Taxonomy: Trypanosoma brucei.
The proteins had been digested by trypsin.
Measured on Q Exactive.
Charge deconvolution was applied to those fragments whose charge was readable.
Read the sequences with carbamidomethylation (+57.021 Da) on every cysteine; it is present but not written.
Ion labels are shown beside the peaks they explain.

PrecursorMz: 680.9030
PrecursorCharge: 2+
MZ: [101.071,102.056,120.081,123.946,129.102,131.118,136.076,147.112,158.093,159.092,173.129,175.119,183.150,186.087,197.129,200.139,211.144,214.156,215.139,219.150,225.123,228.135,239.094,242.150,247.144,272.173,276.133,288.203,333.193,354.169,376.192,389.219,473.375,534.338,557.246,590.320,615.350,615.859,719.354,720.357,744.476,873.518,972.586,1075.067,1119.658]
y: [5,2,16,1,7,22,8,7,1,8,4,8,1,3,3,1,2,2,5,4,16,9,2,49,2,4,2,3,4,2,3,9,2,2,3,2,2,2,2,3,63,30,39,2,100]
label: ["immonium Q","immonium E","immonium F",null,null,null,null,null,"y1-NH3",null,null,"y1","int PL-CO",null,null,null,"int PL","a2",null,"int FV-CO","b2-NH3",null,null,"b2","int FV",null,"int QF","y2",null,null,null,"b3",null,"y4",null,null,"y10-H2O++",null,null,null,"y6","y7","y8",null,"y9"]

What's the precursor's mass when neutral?
A neutral mass of 1359.791 Da follows from (m/z − 1.00728) × 2.

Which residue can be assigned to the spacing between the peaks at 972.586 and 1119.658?
The separation is 147.072, consistent with phenylalanine (F) at residue mass 147.068.

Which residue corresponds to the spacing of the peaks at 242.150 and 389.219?
Peak-to-peak difference 147.069; matches phenylalanine (F), residue mass 147.068.

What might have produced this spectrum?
{"IQFVEPLFVIR": "very high"}

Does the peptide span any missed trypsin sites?
Missed cleavages: none.

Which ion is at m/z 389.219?
m/z 389.219 corresponds to b3, i.e. the first 3 residues (IQF), charge 1+.